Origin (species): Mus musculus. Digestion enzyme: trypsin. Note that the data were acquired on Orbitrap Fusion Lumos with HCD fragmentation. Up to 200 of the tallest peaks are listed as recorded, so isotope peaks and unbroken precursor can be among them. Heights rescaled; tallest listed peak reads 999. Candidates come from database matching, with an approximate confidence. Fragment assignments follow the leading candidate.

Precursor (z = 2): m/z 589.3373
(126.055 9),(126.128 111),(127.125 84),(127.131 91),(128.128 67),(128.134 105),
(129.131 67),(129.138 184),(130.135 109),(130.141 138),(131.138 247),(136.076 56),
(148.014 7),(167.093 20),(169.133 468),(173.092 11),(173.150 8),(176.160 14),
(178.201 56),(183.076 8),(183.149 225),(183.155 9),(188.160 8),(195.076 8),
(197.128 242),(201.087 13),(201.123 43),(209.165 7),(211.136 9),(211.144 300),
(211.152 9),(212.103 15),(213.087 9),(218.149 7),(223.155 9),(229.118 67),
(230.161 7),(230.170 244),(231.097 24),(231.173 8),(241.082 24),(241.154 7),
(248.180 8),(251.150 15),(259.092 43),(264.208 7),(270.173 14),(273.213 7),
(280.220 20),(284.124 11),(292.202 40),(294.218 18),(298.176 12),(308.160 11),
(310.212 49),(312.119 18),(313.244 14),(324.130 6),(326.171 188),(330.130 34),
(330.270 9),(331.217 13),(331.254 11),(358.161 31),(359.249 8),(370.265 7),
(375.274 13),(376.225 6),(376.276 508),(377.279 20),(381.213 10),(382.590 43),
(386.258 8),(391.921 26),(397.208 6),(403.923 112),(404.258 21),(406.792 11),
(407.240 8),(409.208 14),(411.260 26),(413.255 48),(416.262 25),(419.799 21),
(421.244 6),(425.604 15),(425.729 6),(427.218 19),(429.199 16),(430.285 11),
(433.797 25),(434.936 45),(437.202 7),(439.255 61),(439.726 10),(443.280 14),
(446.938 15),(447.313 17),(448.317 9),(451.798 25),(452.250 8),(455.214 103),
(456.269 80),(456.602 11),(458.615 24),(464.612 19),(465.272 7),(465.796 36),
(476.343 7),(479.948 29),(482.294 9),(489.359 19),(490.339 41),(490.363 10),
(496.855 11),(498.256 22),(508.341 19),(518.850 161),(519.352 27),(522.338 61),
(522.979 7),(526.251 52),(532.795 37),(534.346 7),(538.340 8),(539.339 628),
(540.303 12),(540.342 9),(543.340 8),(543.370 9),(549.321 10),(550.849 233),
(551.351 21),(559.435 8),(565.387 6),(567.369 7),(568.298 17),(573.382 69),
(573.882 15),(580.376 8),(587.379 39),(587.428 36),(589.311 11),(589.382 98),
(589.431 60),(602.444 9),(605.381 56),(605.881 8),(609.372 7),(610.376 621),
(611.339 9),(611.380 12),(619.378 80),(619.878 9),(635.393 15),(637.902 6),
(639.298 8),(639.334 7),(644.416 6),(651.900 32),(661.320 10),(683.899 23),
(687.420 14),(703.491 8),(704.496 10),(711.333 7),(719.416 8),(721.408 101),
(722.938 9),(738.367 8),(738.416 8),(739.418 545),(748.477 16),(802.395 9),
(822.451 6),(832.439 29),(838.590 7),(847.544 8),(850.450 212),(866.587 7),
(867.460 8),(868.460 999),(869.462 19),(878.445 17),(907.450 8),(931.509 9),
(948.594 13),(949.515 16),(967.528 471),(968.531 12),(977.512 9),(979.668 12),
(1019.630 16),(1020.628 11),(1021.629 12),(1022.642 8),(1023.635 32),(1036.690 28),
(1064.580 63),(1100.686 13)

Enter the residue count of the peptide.
Residues: 8.

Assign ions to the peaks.
376.276  y1 +K(tmt)
539.339  y2 +Y
610.376  y3 +A
739.418  y4 +E
868.460  y5 +E
967.528  y6 +V
1064.580  y7 +P
532.795  y7++
211.144  b2 +LP
310.212  b3 +V
439.255  b4 +E
568.298  b5 +E
639.334  b6 +A
802.395  b7 +Y
359.249  y1-NH3
721.408  y4-H2O
850.450  y5-H2O
425.729  y5-H2O++
949.515  y6-H2O
292.202  b3-H2O
421.244  b4-H2O
183.149  a2
411.260  a4
540.303  a5
611.339  a6
169.133  int. PV-CO
173.092  int. EA-CO
183.076  int. EA-H2O
197.128  int. PV
201.087  int. EA
201.123  int. VE-CO
229.118  int. VE
231.097  int. EE-CO
241.082  int. EE-H2O
259.092  int. EE
308.160  int. PVE-H2O
312.119  int. EEA-H2O
326.171  int. PVE
330.130  int. EEA
358.161  int. VEE
429.199  int. VEEA
455.214  int. PVEE
526.251  int. PVEEA
136.076  imm(Y)
230.170  cleaved tag
126.128  reporter ion
127.125  reporter ion
127.131  reporter ion
128.128  reporter ion
128.134  reporter ion
129.131  reporter ion
129.138  reporter ion
130.135  reporter ion
130.141  reporter ion
131.138  reporter ion
231.173  cleaved tag M+1
377.279  y1 M+1
540.342  y2 M+1
611.380  y3 M+1
869.462  y5 M+1
968.531  y6 M+1

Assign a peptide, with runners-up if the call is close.
LPVEEAYK(tmt) [firm, 99%]

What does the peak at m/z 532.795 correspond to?
Ion: y7++. m/z: 532.795. Corresponds to the last 7 residues (PVEEAYK), charge 2+.

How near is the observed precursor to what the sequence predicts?
Against the calculated m/z of 589.3369, the error is +0.6 ppm.

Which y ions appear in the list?
y1, y2, y3, y4, y5, y6 and y7.